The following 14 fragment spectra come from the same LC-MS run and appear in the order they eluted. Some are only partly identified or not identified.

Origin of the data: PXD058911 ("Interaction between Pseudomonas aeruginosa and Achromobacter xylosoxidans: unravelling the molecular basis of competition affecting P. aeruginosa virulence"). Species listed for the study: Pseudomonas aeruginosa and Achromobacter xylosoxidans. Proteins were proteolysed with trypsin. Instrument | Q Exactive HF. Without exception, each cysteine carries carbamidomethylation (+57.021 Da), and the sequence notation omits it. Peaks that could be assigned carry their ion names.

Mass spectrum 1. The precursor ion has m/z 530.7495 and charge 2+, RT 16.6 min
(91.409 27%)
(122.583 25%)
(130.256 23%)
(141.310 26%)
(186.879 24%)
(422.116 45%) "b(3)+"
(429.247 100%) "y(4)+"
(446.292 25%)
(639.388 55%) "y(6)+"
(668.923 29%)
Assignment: M[Oxidation]NCPLPQGK (prob. 90%)

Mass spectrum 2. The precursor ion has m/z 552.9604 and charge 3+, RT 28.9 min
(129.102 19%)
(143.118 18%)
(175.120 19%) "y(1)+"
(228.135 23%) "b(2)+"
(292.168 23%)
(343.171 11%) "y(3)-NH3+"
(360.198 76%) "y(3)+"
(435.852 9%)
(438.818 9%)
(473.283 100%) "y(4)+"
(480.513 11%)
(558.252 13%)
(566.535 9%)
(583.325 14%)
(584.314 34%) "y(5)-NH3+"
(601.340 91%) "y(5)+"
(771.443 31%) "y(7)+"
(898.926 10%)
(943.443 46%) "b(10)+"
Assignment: INSAKDDAAGLQIANR (prob. 90%)

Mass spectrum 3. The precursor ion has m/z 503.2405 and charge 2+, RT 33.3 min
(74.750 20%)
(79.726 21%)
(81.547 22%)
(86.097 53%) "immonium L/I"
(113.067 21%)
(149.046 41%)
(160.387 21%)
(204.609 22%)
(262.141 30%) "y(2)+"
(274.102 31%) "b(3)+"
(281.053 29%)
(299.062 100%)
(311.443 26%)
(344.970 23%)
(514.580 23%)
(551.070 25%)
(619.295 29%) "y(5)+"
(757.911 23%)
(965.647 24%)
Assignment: DGTLEIDDK (prob. 90%)

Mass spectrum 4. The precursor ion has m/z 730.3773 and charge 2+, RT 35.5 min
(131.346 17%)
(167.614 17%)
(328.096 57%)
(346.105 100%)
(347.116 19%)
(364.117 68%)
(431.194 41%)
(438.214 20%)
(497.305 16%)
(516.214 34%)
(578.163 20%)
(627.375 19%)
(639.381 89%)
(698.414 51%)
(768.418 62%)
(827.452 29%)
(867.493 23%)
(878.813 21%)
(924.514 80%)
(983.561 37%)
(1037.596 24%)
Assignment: unassigned

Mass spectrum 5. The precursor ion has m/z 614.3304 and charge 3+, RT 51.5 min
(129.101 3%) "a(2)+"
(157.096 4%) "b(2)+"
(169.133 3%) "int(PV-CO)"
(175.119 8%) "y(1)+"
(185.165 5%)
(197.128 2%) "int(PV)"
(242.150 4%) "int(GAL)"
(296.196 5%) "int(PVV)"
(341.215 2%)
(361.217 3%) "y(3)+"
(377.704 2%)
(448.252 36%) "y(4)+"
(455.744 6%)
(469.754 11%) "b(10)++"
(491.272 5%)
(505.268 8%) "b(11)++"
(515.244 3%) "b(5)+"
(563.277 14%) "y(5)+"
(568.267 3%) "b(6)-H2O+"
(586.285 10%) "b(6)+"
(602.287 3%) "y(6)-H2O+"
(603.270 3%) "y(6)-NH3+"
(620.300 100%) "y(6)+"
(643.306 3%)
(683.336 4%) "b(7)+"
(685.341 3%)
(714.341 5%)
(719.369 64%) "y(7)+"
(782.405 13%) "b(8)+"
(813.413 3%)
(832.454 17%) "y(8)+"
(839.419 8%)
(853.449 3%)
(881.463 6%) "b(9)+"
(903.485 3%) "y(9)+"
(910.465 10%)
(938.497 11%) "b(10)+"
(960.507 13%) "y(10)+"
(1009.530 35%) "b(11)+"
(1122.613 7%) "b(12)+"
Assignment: VGDDKAPVVGALVGDSSVR (prob. 99%)

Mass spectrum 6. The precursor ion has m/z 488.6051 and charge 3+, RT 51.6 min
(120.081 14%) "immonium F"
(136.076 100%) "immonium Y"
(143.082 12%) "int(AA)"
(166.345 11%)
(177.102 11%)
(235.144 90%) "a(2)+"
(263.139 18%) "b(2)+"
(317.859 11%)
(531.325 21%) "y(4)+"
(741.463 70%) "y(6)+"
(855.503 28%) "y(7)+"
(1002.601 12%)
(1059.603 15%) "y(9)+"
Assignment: YVAAGFNPIDLKR (prob. 90%)

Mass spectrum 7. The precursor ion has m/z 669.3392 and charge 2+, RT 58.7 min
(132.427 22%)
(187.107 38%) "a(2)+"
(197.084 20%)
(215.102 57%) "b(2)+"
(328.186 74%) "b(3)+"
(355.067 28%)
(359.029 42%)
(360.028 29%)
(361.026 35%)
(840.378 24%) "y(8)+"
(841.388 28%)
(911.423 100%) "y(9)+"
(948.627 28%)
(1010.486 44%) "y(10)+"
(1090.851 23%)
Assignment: DVLVATDFSAGSR (prob. 90%)

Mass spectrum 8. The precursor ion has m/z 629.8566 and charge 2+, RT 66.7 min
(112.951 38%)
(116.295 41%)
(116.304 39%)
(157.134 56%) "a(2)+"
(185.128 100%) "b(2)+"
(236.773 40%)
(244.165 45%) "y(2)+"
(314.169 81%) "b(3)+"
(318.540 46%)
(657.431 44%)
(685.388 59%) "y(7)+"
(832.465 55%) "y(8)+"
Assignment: LAELFLEAGAPK (prob. 90%)

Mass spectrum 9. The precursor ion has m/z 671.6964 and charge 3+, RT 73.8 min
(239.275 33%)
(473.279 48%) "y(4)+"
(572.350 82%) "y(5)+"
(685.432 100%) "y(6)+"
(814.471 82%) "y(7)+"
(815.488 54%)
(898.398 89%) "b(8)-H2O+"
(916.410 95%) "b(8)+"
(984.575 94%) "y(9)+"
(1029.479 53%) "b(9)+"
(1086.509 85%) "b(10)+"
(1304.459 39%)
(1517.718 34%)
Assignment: RDNLNDTSIGIEIVNLAR (prob. 90%)

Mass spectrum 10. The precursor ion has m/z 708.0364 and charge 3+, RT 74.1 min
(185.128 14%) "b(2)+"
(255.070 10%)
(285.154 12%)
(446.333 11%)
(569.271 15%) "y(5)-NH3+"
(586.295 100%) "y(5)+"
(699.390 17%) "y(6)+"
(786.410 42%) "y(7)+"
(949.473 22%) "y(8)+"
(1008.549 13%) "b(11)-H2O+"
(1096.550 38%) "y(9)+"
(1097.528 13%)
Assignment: ALATQTAANLAFYSLPENAR (prob. 90%)

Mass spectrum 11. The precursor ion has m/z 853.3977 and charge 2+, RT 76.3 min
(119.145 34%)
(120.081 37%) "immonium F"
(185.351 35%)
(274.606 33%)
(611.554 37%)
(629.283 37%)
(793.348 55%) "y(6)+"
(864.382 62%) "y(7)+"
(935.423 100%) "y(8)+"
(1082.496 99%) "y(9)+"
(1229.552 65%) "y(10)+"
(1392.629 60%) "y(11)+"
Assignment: EIAYFFAATEVCER (prob. 90%)

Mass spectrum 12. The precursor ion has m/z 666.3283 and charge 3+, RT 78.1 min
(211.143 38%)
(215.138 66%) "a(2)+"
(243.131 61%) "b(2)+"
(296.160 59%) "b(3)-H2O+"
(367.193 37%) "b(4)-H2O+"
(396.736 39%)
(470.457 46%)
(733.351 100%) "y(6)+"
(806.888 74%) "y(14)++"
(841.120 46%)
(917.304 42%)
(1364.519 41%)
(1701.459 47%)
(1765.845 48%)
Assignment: ELAAFAQFASDLDDATRR (prob. 60%); something else (prob. 40%)

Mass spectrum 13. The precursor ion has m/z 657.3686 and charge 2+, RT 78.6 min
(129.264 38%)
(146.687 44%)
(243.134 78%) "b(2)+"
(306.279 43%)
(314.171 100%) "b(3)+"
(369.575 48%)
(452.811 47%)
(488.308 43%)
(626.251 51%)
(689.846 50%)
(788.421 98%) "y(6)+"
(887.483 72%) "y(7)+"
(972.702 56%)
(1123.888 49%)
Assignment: LEALVEELIER (prob. 90%)

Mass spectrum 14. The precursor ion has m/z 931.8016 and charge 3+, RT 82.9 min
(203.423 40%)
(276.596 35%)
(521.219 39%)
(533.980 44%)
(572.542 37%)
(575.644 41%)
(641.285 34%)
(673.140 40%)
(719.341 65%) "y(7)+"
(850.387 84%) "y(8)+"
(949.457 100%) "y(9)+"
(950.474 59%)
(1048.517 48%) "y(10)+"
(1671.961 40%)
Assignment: GVGVGGTILNAAADYSADLVVMGAYGHSK (prob. 60%); something else (prob. 40%)